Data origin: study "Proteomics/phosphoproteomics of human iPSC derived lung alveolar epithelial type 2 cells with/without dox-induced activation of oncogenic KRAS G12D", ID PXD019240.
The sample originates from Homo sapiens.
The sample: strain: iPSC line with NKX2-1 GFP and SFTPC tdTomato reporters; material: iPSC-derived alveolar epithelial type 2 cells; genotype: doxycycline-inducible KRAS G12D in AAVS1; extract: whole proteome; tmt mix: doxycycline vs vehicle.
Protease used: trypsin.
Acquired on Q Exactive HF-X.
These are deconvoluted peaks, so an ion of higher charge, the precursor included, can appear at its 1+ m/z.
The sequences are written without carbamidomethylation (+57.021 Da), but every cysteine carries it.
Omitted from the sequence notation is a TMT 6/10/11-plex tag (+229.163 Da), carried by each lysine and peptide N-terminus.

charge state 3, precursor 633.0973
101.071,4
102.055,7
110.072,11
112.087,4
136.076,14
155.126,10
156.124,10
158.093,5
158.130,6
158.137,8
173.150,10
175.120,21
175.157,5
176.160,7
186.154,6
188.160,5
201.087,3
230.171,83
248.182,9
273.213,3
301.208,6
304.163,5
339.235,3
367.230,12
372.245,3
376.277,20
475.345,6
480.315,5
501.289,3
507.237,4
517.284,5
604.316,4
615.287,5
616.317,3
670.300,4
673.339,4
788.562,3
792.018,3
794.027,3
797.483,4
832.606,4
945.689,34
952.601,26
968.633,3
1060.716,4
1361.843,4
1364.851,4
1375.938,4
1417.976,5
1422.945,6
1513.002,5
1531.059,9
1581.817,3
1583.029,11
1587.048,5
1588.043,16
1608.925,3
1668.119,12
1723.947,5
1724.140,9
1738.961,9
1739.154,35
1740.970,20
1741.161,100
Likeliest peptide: HLKDIKVK
ID confidence: almost certain
Next best: none
Mods: only the fixed ones | Molecular formula: C77[13C]16H161N17[15N]4O19 | Precursor error: +0.3 ppm | Matched intensity: 34% | Backbone bonds with an ion: 7 of 7 | Protein match: Nucleosome assembly protein 1-like 1 (NAP1L1, P55209) | Protein positions: 195-202 | Order taken from the database: none
Matched peaks:
ion	m/z
H immonium	110.072
whole tag	230.171
a1	339.235
b1	367.230
y1	376.277
y2	475.345
b2	480.315
y3	832.606
y4	945.689
b4	952.601
y5	1060.716
y6	1417.976
b6	1422.945
y7	1531.059